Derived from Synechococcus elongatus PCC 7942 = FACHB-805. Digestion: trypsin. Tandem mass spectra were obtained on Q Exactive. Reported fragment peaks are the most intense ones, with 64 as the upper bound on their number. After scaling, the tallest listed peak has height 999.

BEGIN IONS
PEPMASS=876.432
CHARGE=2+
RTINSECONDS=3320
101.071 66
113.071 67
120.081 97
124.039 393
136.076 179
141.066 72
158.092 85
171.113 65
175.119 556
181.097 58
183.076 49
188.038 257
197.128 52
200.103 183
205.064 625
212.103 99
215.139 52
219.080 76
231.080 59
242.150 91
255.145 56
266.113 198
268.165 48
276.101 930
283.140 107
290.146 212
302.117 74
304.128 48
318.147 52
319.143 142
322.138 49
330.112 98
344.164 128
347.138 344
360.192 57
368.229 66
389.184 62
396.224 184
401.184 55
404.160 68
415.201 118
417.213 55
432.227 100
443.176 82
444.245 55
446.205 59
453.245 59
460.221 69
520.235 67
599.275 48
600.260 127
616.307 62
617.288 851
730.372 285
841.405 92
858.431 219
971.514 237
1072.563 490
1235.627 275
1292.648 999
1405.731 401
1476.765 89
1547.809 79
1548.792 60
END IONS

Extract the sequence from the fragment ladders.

Given a precursor m/z of 876.432 and a charge of 2+, the neutral mass equals 1750.849 Da.

y series, C-terminal end first, starting from the mass of water plus a proton (19.018):
y1 175.119: +156.101 = R
y2 290.146: +115.027 = D
y4 520.235: +230.089 = tentatively E + T, or M + V, order unknown
y5 617.288: +97.053 = P
y6 730.372: +113.084 = L/I
y7 858.431: +128.059 = Q
y8 971.514: +113.083 = L/I
y9 1072.563: +101.049 = T
y10 1235.627: +163.064 = Y
y11 1292.648: +57.021 = G
y12 1405.731: +113.083 = L/I
y13 1476.765: +71.034 = A
y14 1547.809: +71.044 = A
Final y -> MH+: 204.05 = tentatively G + M(+15.99), order unknown

b series, N-terminal residue first, counted from a proton (1.007):
b2 205.064: +204.057 = tentatively G + M(+15.99), order unknown
b3 276.101: +71.037 = A
b4 347.138: +71.037 = A
b5 460.221: +113.083 = L/I

Sequence with mass gaps: <gap 204.057>AALGYTLQLP<gap 230.089>DR. Read L as L or I.

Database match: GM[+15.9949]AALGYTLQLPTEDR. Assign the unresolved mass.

Gap 204.057 -> GM[+15.9949] (204.057)
Gap 230.089 -> TE (230.090)
Peptide mass: 1750.856 Da (calculated).

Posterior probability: 0.99
Peak labels: 175.119 y(1), 290.146 y(2), 520.235 y(4), 617.288 y(5), 730.372 y(6), 858.431 y(7), 971.514 y(8), 1072.563 y(9), 1235.627 y(10), 1292.648 y(11), 1405.731 y(12), 1476.765 y(13), 1547.809 y(14), 205.064 b(2), 276.101 b(3), 347.138 b(4), 460.221 b(5), 158.092 y(1)-NH3, 599.275 y(5)-H2O, 600.260 y(5)-NH3, 841.405 y(7)-NH3, 141.066 b(2)-CH4SO, 212.103 b(3)-CH4SO, 283.140 b(4)-CH4SO, 396.224 b(5)-CH4SO, 453.245 b(6)-CH4SO, 616.307 b(7)-CH4SO, 319.143 a(4), 432.227 a(5), 171.113 internal-LG, 197.128 internal-TL-H2O, 215.139 internal-TL, 219.080 internal-M[+15.9949]A, 242.150 internal-LQ, 304.128 internal-GYT-H2O, 322.138 internal-GYT, 443.176 internal-PTED, 101.071 Imm-Q, 136.076 Imm-Y